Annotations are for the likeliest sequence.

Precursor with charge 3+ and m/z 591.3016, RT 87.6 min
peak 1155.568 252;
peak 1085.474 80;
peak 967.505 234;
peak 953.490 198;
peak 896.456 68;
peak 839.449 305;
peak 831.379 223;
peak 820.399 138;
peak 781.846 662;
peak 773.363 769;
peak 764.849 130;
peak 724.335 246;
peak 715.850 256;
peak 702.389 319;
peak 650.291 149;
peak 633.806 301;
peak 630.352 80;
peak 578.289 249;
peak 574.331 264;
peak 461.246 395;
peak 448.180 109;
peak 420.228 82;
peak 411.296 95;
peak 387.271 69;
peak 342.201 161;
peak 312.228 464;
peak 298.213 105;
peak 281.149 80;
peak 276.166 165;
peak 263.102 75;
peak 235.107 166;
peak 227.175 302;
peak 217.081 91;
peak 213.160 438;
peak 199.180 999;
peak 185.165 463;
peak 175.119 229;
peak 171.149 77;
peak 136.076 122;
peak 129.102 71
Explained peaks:
175.119	y(1) +R
276.166	y(2) +T
461.246	y(4) +GQ
574.331	y(5) +I
702.389	y(6) +Q
839.449	y(7) +H
420.228	y(7)²⁺
967.505	y(8) +Q
1155.568	y(10) +GM
578.289	y(10)²⁺
715.850	y(12)²⁺ +FQ
773.363	y(13)²⁺ +D
227.175	b(2) +LI
342.201	b(3) +D
633.806	y(11)-NH3²⁺
764.849	y(13)-NH3²⁺
199.180	a(2)
235.107	int(DF-CO)
263.102	int(DF)
448.180	int(DFQG)
Peptide: LIDFQGMQHQIGQTR
How sure: very high, 99%
Precursor mass error: -0.3 ppm; Explained intensity: 60%; Bond coverage: 10 of 14; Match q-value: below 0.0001; Organism: Caenorhabditis elegans; Observed mass: 1770.883 Da; Stretches of unproven order: F4-Q5, G6-M7, G12-Q13

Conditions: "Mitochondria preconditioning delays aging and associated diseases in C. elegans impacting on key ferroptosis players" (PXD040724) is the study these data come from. The biological source of the sample is Caenorhabditis elegans. Recorded for this sample: material: whole worms; extract: tryptic digest of worm lysate. Digestion: trypsin. Measured on Q Exactive.